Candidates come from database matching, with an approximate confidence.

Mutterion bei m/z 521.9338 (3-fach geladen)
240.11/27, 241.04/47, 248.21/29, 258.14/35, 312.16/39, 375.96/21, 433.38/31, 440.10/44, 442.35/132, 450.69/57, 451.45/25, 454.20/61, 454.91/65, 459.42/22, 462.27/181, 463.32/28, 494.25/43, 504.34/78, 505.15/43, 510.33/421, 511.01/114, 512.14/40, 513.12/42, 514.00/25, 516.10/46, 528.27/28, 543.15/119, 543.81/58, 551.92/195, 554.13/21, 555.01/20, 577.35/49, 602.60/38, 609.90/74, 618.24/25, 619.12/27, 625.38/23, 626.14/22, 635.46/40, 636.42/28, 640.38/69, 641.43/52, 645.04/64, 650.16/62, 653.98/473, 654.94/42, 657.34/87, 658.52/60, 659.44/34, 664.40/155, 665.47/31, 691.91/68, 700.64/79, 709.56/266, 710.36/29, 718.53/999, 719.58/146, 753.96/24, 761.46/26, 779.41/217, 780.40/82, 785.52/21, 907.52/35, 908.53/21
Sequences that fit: {"KEAQAEKDSDTLTK": 0.99}
Modified residues: none
Precursor error: +0.5 ppm
Intensity explained: 54%
Protein match: Uncharacterized protein (NWMN_1631, A0A0H3KH29)
Position in protein: 290-303
Organism: Staphylococcus aureus
Precursor neutral mass: 1562.780 Da
Fragment matches: 248.21 y2, 258.14 b2, 462.27 y4, 463.32 y4 isotope, 528.27 b5, 543.15 b10-H2O 2+ or b10-NH3 2+, 551.92 b10 2+, 577.35 y5, 653.98 y12 2+, 657.34 b6, 664.40 y6, 665.47 y6 isotope, 709.56 b13 2+ or y13-H2O 2+, 718.53 y13 2+, 779.41 y7, 780.40 y7 isotope, 785.52 b7, 907.52 y8, 908.53 y8 isotope

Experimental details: Biological source: Staphylococcus aureus subsp. aureus str. Newman. Digestion: trypsin. The method of fragmentation was CID. Fragment m/z values are accurate only to about 0.5.